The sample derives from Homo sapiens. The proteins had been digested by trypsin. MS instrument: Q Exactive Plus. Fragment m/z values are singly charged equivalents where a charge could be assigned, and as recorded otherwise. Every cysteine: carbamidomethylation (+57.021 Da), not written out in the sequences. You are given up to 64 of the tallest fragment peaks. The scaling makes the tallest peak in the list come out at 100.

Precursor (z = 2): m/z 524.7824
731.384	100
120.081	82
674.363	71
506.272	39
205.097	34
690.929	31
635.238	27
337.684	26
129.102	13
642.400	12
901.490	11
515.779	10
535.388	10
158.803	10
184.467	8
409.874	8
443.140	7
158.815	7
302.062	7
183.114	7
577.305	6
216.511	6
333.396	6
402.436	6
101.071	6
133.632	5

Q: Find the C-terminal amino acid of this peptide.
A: Arginine [R].

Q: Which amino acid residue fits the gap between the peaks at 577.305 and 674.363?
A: Measured gap 97.058 versus residue mass 97.053: a match to proline (P).

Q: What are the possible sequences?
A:
  FGLGPAPFSR | near certain

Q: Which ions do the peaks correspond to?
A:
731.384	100 y7
120.081	82 F immonium
674.363	71 y6
506.272	39 y4
205.097	34 b2
690.929	31 ?
635.238	27 ?
337.684	26 y6++
129.102	13 ?
642.400	12 ?
901.490	11 y9
515.779	10 parent-H2O++
535.388	10 ?
158.803	10 ?
184.467	8 ?
409.874	8 ?
443.140	7 ?
158.815	7 ?
302.062	7 ?
183.114	7 ?
577.305	6 y5
216.511	6 ?
333.396	6 ?
402.436	6 ?
101.071	6 ?
133.632	5 ?

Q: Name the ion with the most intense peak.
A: mz=731.384; ion=y7; description=the last 7 residues (GPAPFSR), charge 1+

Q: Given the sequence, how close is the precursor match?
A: By calculation the m/z is 524.7824, which means an error of +0.1 ppm.